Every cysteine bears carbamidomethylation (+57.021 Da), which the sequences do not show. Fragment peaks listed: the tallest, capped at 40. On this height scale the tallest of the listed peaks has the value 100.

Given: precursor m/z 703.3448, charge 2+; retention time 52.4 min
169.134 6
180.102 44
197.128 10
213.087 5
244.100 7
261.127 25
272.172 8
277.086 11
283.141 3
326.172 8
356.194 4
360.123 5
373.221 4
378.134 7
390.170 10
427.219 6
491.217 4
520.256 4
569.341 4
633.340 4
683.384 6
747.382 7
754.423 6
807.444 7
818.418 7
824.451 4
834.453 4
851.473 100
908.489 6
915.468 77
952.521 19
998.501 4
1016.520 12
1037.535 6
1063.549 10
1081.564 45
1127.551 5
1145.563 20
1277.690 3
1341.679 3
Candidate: LM[+15.9949]ETPANLM[+15.9949]TPR
Match probability: 99%
Modifications: oxidation on M2 and oxidation on M9; Theoretical neutral mass: 1404.6741 Da; Mass error: +0.7 ppm; Explained intensity: 78%; Cleavages seen: 9 of 11; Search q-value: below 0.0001
Explained peaks: 197.13 b2-CH4SO, 261.13 b2, 272.17 y2, 283.14 internal-PAN, 326.17 b3-CH4SO, 356.19 y3-NH3, 360.12 internal-M[+15.9949]ET-H2O, 373.22 y3, 378.13 internal-M[+15.9949]ET, 390.17 b3, 427.22 b4-CH4SO, 491.22 b4, 520.26 y4, 569.34 y5-CH4SO, 633.34 y5, 683.38 y6-CH4SO, 747.38 y6, 754.42 y7-CH4SO, 818.42 y7, 851.47 y8-CH4SO, 915.47 y8, 952.52 y9-CH4SO, 998.50 y9-H2O, 1016.52 y9, 1081.56 y10-CH4SO, 1127.55 y10-H2O, 1145.56 y10

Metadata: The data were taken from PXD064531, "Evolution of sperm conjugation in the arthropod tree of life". Digestion of the proteins employed trypsin. The mass spectrometer was Orbitrap Fusion Lumos.